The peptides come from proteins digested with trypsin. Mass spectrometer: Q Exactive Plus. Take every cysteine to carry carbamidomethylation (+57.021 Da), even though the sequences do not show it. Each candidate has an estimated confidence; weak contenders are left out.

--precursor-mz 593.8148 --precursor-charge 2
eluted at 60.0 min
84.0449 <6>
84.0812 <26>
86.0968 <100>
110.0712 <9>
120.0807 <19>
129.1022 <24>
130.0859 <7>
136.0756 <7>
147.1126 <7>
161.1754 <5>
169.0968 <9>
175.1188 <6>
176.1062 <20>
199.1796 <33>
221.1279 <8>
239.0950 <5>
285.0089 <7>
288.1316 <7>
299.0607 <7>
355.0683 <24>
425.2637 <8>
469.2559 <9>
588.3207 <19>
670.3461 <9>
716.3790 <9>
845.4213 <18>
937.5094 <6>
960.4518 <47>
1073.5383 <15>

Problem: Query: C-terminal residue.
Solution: Arginine [R].

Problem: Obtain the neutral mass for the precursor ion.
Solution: (m/z − 1.00728) × 2 = 1185.615 Da.

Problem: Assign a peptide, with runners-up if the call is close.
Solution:
1. ILDEQYHIR [high, 99%]

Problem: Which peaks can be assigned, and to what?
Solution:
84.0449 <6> [imm. E-H2O]
84.0812 <26> [unassigned]
86.0968 <100> [imm. L/I]
110.0712 <9> [imm. H]
120.0807 <19> [unassigned]
129.1022 <24> [unassigned]
130.0859 <7> [unassigned]
136.0756 <7> [imm. Y]
147.1126 <7> [unassigned]
161.1754 <5> [unassigned]
169.0968 <9> [unassigned]
175.1188 <6> [y1]
176.1062 <20> [unassigned]
199.1796 <33> [a2]
221.1279 <8> [unassigned]
239.0950 <5> [unassigned]
285.0089 <7> [unassigned]
288.1316 <7> [unassigned]
299.0607 <7> [unassigned]
355.0683 <24> [unassigned]
425.2637 <8> [y3]
469.2559 <9> [unassigned]
588.3207 <19> [y4]
670.3461 <9> [unassigned]
716.3790 <9> [y5]
845.4213 <18> [y6]
937.5094 <6> [unassigned]
960.4518 <47> [y7]
1073.5383 <15> [y8]